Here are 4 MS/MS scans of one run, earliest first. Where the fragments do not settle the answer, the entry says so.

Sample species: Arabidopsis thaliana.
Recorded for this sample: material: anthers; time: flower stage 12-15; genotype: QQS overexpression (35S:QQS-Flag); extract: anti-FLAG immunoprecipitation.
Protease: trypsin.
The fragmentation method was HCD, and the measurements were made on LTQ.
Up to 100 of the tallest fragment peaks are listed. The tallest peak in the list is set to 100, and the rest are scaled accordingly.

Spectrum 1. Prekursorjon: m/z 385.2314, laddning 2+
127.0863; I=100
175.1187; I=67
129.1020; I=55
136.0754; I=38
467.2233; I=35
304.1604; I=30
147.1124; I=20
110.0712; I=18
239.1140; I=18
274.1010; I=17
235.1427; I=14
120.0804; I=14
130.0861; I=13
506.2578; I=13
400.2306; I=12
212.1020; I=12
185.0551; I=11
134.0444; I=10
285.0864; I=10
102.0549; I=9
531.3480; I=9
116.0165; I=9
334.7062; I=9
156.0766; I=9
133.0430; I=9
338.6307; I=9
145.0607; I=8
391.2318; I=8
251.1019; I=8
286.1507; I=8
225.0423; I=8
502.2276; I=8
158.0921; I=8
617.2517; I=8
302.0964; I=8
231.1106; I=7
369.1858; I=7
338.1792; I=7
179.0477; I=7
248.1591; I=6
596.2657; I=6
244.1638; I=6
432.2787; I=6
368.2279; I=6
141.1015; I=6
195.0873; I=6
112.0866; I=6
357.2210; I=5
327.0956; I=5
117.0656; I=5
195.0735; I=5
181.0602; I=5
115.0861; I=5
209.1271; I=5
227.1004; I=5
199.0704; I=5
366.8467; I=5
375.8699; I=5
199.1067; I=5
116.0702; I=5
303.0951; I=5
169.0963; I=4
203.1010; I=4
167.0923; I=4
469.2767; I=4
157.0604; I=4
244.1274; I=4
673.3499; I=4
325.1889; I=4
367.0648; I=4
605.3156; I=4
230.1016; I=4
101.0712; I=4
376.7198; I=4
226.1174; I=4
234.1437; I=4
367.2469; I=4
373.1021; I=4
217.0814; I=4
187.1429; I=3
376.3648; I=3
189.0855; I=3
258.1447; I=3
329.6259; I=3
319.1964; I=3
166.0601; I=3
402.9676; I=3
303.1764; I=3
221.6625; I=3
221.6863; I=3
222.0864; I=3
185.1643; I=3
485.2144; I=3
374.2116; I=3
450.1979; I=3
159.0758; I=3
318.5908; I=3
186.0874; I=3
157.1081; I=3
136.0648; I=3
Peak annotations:
147.1124,y_1 +K
248.1591,y_2 +T
319.1964,y_3 +A
432.2787,y_4 +L
531.3480,y_5 +V
334.7062,y_6 2+ +H
239.1140,b_2 +TH
338.1792,b_3 +V
129.1020,y_1-H2O
130.0861,y_1-NH3
303.1764,b_6-H2O 2+
376.7198,prec-NH3 2+
110.0712,imm(H)
Top candidate: THVLATK
Estimated probability: 0.90
Could also be: none in contention
Error: -1.5 ppm; Residues the ladder does not order: none

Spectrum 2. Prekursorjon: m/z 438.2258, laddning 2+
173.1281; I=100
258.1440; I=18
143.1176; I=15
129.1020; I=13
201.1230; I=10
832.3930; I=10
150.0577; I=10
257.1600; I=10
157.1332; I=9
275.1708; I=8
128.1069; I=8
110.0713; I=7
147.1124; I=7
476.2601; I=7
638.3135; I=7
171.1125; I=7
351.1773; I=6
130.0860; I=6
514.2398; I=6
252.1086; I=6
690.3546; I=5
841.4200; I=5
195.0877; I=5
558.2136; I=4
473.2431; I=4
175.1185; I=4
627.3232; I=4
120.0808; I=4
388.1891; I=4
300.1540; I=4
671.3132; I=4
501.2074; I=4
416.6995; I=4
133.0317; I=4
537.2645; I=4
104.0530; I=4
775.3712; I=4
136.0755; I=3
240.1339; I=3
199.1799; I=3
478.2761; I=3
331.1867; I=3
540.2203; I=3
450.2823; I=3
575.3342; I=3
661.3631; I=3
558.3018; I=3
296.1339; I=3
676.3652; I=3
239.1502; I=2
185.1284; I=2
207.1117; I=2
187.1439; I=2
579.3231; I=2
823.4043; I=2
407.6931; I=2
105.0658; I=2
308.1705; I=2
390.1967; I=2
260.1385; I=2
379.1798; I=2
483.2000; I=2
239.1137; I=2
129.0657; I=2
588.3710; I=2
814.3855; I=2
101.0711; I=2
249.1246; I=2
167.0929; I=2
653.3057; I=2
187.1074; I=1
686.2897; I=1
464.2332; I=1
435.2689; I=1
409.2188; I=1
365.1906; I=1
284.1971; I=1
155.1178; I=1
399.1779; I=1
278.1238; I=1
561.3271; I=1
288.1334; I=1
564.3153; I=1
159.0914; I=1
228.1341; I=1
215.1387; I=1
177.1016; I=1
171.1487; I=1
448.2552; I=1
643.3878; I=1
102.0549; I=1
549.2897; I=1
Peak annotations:
150.0577,y_1 +M
249.1246,y_2 +V
252.1086,b_2 +NH
351.1773,b_3 +V
514.2398,b_4 +Y
627.3232,b_5 +L
104.0530,imm(M)
110.0713,imm(H)
136.0755,imm(Y)
Top candidate: NHVYLVM
Estimated probability: 0.40
Could also be: none in contention

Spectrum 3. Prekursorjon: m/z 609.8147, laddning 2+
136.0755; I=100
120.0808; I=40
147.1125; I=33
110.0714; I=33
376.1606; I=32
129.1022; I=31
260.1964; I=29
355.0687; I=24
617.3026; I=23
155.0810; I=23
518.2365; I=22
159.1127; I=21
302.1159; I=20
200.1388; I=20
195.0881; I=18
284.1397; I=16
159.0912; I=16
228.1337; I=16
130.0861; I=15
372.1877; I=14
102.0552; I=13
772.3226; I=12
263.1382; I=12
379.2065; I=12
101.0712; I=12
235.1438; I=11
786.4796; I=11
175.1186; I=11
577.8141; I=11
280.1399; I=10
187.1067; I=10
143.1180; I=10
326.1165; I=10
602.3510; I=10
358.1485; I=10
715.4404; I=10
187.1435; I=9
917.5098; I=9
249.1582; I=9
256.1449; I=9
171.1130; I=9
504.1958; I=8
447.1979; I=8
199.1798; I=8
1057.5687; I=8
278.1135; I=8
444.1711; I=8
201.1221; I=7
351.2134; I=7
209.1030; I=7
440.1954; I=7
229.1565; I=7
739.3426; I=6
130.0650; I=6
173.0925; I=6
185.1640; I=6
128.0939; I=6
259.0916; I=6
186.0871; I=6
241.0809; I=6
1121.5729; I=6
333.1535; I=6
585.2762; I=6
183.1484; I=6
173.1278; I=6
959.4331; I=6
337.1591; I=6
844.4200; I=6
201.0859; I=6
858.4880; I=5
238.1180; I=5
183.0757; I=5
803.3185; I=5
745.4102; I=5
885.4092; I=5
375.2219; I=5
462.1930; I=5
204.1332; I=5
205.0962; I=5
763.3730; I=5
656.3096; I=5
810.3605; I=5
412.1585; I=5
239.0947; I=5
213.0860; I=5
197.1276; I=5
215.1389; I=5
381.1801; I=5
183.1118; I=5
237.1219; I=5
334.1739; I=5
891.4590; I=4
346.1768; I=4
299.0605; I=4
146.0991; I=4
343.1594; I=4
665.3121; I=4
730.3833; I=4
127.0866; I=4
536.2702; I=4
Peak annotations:
147.1125,y_1 +K
260.1964,y_2 +L
375.2219,y_3 +D
602.3510,y_5 +NL
715.4404,y_6 +I
786.4796,y_7 +A
917.5098,y_8 +M
1121.5729,y_10 +GM(ox)
155.0810,b_2 +PG
302.1159,b_3 +M(ox)
504.1958,b_5 +MA
844.4200,b_8 +INL
959.4331,b_9 +D
129.1022,y_1-H2O
130.0861,y_1-NH3
1057.5687,y_10-CH4SO
238.1180,b_3-CH4SO
440.1954,b_5-CH4SO
127.0866,a_2
577.8141,prec-CH4SO 2+
Top candidate: PGM(ox)MAINLDLK
Estimated probability: 0.98
Could also be: none in contention
Error: +0.0 ppm; Source protein: S-adenosylmethionine synthase 3 (METK3, Q9SJL8); Protein's organism: Arabidopsis thaliana; Residues the ladder does not order: N7-L8

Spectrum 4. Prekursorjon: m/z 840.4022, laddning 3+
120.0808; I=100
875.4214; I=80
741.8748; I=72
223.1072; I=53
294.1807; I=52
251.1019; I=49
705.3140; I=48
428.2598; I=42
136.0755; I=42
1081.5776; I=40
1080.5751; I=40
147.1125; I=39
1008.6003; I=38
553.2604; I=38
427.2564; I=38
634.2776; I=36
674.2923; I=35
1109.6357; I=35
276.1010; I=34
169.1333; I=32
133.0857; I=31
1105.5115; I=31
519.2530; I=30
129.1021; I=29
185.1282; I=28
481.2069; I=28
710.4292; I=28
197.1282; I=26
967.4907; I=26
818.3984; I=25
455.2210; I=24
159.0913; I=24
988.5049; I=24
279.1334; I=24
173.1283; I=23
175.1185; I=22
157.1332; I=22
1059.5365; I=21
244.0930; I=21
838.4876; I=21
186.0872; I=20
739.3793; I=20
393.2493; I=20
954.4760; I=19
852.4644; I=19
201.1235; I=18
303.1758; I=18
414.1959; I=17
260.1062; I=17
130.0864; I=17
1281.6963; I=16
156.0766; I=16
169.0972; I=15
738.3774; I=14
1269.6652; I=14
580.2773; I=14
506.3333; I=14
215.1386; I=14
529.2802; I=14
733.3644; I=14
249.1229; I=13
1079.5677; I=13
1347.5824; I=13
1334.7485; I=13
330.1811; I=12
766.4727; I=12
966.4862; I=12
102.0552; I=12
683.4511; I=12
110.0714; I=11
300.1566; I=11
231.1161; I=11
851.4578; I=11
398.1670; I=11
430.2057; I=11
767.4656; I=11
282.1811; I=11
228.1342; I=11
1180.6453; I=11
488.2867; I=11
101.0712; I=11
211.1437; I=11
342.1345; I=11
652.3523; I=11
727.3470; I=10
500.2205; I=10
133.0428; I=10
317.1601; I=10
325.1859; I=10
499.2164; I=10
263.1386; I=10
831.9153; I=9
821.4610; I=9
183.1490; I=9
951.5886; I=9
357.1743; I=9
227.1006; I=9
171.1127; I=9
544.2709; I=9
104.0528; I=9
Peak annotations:
175.1185,y_1 +R
303.1758,y_2 +Q
519.2530,y_4 +SE
634.2776,y_5 +D
705.3140,y_6 +A
818.3984,y_7 +L
875.4214,y_8 +G
988.5049,y_9 +L
1059.5365,y_10 +A
1347.5824,b_13
455.2210,b_6-H2O
101.0712,imm(Q)
102.0552,imm(E)
133.0428,imm(C(cam))
Top candidate: GSGGTLTC(cam)EQLNELALGLADSEQR
Estimated probability: 0.90
Could also be: none in contention
Error: -4.8 ppm; Residues the ladder does not order: G1-E13, S21-E22